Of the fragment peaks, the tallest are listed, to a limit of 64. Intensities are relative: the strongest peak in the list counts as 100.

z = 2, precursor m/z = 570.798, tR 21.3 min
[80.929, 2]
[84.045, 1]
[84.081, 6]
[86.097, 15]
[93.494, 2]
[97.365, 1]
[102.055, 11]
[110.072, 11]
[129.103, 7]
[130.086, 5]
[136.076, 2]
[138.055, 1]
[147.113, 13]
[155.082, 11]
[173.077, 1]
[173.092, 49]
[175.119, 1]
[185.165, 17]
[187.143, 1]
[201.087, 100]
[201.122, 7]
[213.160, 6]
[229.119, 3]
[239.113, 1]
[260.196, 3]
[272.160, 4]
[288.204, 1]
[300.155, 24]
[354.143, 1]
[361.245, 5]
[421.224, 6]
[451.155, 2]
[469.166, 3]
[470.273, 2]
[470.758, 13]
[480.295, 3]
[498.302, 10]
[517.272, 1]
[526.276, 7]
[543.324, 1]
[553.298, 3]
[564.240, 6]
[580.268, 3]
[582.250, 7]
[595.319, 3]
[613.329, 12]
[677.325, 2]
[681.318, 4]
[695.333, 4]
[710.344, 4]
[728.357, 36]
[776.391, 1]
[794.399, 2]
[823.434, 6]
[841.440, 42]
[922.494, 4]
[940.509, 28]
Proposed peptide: AEVIDDHTIK
Reliability: 0.99
Mods: none | Theoretical neutral mass: 1139.5823 Da | Backbone bonds with an ion: 8 of 9 | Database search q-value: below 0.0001 | Protein: Extracellular solute-binding protein, family 5 (Pden_1807, A1B310) | Residues: 217-226 | Neutral mass: 1139.581 Da | Stretches of unproven order: A1-E2
Fragment ions: immonium E-H2O (84.05); immonium K-NH3 (84.08); immonium L/I (86.10); immonium E (102.06); immonium H (110.07); y1-H2O (129.10); y1-NH3 (130.09); y1 (147.11); a2 (173.09); internal VI-CO (185.17); b2 (201.09); internal EV-CO (201.12); internal VI (213.16); internal EV (229.12); internal HT (239.11); y2 (260.20); a3 (272.16); b3 (300.16); internal DHT (354.14); y3 (361.25); y7++ (421.22); internal DDHT (469.17); y8++ (470.76); y4-H2O (480.30); y4 (498.30); y9-H2O++ (526.28); y5-H2O (595.32); y5 (613.33); y6-H2O (710.34); y6 (728.36); y7-H2O (823.43); y7 (841.44); y8-H2O (922.49); y8 (940.51)

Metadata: The sample derives from Paracoccus denitrificans SD1. Experimental condition: material: cells. Enzyme used for proteolysis: trypsin. MS2 spectra: HCD, acquired on Orbitrap Exploris 480.